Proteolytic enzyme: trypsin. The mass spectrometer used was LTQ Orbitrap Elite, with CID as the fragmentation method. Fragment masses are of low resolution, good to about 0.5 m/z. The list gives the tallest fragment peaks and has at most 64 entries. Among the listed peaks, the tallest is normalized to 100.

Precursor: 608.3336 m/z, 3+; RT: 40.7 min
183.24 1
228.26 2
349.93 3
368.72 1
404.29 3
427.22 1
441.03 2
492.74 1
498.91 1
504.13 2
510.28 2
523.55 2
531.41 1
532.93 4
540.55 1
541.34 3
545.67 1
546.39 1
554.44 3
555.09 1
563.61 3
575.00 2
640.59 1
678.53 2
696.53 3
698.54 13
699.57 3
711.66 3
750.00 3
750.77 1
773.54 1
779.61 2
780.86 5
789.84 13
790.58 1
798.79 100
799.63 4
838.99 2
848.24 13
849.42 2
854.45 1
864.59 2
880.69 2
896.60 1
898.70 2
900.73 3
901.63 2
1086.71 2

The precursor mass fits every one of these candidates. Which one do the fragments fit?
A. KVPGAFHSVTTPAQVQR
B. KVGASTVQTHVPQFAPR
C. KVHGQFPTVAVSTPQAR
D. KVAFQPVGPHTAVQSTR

Candidate A, KVPGAFHSVTTPAQVQR.

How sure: 0.99
Fragment ions:
698.54  y6
349.93  y6²⁺
900.73  y8
750.00  y14²⁺
798.79  y15²⁺
532.93  y15³⁺
848.24  y16²⁺
563.61  b11²⁺
711.66  b14²⁺
789.84  y15-H2O²⁺
554.44  b11-H2O²⁺
699.57  y6 13C
901.63  y8 13C